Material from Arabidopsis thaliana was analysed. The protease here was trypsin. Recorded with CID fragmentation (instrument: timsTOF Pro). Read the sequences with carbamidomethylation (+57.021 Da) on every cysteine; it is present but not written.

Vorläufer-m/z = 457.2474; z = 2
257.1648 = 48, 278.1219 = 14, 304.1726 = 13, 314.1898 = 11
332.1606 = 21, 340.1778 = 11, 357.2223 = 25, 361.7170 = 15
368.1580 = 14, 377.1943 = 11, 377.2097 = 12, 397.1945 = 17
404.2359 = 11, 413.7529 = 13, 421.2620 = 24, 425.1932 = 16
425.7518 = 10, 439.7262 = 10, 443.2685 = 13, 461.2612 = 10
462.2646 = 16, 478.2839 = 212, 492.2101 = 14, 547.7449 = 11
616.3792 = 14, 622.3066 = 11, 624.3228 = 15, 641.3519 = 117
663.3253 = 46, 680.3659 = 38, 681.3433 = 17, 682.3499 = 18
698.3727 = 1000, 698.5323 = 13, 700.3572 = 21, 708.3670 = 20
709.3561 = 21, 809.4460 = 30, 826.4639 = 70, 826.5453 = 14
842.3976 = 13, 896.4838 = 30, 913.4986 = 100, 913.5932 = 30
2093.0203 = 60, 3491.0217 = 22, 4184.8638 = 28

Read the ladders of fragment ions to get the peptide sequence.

From precursor m/z 457.2474 and charge 2+, the neutral mass comes to 912.480 Da.

y series from the C-terminal end, starting value H2O + H+ (19.018):
y? 421.2620: +402.2442 = a stretch of undetermined residues
y? 478.2839: +57.0219 = G
y? 641.3519: +163.0680 = Y
y? 698.3727: +57.0208 = G
y? 826.4639: +128.0912 = K
Going from the last y ion to the whole peptide (MH+): 87.02 = S

Reading, N- to C-terminus: SKGYG[402.2442] (unresolved stretches are given as masses).

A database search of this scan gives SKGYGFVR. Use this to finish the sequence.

FVR accounts for the 402.2442 gap (calc. 402.238).
Whole peptide: calculated 912.482 Da, measured 912.480.

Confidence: 0.99
Assigned peaks:
257.1648: y(2)-17
304.1726: GFV internal
404.2359: y(3)-17
421.2620: y(3)
461.2612: y(4)-17
478.2839: y(4)
622.3066: b(6)-18
624.3228: y(5)-17
641.3519: y(5)
681.3433: y(6)-17
698.3727: y(6)
809.4460: y(7)-17
826.4639: y(7)
913.4986: p